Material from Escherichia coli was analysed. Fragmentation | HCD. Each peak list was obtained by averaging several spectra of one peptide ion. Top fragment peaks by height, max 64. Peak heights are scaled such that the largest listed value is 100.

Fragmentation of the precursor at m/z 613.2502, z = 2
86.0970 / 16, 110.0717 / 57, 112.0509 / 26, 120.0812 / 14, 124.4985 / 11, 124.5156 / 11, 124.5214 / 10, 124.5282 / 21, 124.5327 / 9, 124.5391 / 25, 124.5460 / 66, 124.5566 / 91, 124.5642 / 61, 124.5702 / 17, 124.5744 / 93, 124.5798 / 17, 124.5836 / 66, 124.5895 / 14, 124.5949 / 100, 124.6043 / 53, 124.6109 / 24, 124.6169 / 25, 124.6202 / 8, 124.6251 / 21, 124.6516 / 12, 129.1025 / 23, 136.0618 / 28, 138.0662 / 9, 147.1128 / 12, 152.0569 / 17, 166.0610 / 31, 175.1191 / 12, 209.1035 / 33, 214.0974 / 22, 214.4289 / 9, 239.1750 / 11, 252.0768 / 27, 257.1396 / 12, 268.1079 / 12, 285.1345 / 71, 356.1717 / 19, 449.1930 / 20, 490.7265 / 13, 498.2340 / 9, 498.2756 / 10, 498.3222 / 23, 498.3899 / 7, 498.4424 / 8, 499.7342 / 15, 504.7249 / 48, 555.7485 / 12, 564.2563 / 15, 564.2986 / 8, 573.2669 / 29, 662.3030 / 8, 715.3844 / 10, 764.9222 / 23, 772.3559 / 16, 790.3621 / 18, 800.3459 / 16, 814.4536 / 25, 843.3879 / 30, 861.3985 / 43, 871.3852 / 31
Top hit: FH(+79.97)AGANVGC(+57.02)GR (high, 90%)
Calculated mass: 1224.4859 Da
Backbone bonds with an ion: 5 of 10
Annotated peaks:
110.0717	imm. H
120.0812	imm. F
175.1191	y1
449.1930	y4
564.2563	precursor-H3PO4++
662.3030	y6
790.3621	y8
861.3985	y9